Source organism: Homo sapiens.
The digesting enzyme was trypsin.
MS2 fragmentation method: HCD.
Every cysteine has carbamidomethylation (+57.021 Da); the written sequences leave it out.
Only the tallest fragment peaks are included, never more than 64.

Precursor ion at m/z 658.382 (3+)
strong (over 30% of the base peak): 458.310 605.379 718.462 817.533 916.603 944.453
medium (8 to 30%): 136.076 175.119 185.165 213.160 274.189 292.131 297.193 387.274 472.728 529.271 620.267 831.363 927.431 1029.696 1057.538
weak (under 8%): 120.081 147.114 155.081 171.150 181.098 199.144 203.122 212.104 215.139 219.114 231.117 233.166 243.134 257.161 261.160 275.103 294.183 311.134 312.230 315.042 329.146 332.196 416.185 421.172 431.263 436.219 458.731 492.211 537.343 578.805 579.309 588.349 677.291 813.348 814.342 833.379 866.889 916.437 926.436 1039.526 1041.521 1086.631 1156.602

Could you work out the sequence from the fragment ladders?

Precursor m/z = 658.382, charge = 3+, neutral mass = 1972.124 Da.

With water plus a proton (19.018) as the starting point, the y ladder from the C-terminus reads:
y1 175.119: +156.101 = R
y2 274.189: +99.070 = V
y3 387.274: +113.085 = L/I
y4 458.310: +71.036 = A
y5 605.379: +147.069 = F
y6 718.462: +113.083 = L/I
y7 817.533: +99.071 = V
y8 916.603: +99.070 = V
y9 1029.696: +113.093 = L/I
From: last y ion; to: whole peptide (MH+); difference: 943.44 = a gap (residues unknown)

b series, N-terminal residue first, counted from a proton (1.007):
b2 292.131: +291.124 = a gap that could be Q + Y
b3 421.172: +129.041 = E
b4 492.211: +71.039 = A
b5 620.267: +128.056 = Q
b6 677.291: +57.024 = G
b8 831.363: +154.072 = a gap that could be G + P
b9 944.453: +113.090 = L/I
b10 1057.538: +113.085 = L/I
b11 1156.602: +99.064 = V

These steps get as far as {291.124}EAQG{154.072}LLVVLFALVR, leaving the gaps open. Leu and Ile weigh the same, so both are written L.

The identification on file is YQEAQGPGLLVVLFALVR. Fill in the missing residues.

YQ weighs 291.122, for the gap of 291.124.
PG weighs 154.074, for the gap of 154.072.
Total: 1972.115 Da calculated, 1972.124 Da from the precursor.

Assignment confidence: 99%
Marked peaks: imm F 120.081, imm Y 136.076, int. GP 155.081, int. VV-CO 171.150, y1+ 175.119, int. LV-CO 185.165, int. VV 199.144, int. GPG 212.104, int. LV 213.160, int. FA 219.114, int. LF-CO 233.166, y2-NH3+ 257.161, int. LF 261.160, y2+ 274.189, b2-NH3+ 275.103, b2+ 292.131, int. QEA-H2O 311.134, int. LVV 312.230, int. QEA 329.146, int. LFA 332.196, y3+ 387.274, b3+ 421.172, y4+ 458.310, b4+ 492.211, y5-NH3+ 588.349, y5+ 605.379, b5+ 620.267, b6+ 677.291, y6+ 718.462, b8-H2O+ 813.348, b8-NH3+ 814.342, y7+ 817.533, b8+ 831.363, y8+ 916.603, b9-H2O+ 926.436, b9-NH3+ 927.431, b9+ 944.453, y9+ 1029.696, b10-H2O+ 1039.526, b10+ 1057.538, b11+ 1156.602